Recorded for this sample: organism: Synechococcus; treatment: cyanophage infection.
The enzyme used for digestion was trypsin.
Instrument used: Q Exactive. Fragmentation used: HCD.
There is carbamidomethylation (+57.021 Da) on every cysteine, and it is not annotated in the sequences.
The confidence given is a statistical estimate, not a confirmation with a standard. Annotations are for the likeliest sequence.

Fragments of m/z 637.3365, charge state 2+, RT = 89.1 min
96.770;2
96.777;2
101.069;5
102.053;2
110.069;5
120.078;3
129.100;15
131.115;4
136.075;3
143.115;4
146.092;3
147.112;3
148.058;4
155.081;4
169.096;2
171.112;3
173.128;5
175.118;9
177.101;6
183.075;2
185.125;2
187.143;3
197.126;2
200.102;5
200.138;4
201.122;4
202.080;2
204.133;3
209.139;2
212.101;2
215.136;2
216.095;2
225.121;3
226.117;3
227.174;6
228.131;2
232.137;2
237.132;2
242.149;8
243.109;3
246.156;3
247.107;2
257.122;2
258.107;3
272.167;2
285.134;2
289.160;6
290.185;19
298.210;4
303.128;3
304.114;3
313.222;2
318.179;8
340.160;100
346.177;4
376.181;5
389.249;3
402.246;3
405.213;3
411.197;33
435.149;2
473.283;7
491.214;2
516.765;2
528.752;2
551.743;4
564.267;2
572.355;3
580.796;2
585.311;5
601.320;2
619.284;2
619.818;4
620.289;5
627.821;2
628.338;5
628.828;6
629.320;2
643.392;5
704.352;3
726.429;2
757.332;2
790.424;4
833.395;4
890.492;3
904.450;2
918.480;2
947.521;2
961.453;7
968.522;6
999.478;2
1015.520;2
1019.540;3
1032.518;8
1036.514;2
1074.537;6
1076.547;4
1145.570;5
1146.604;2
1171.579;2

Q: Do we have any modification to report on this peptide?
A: Yes. Mods: oxidation on M5.

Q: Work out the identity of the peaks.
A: 175.12: y(1) | 232.14: y(2) | 289.16: y(3) | 402.25: y(4) | 473.28: y(5) | 572.36: y(6) | 643.39: y(7) | 790.42: y(8) | 918.48: y(9) | 1032.52: y(10) | 516.77: y(10) 2+ | 580.80: y(11) 2+ | 242.15: b(2) | 968.52: y(10)-CH4SO | 225.12: b(2)-NH3 | 628.34: precursor-H2O 2+ | 628.83: precursor-NH3 2+ | 101.07: Imm-Q

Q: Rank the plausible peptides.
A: LQNQM[Oxidation]AVALGGR
Match confidence: firm

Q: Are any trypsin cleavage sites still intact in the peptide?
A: Zero missed sites.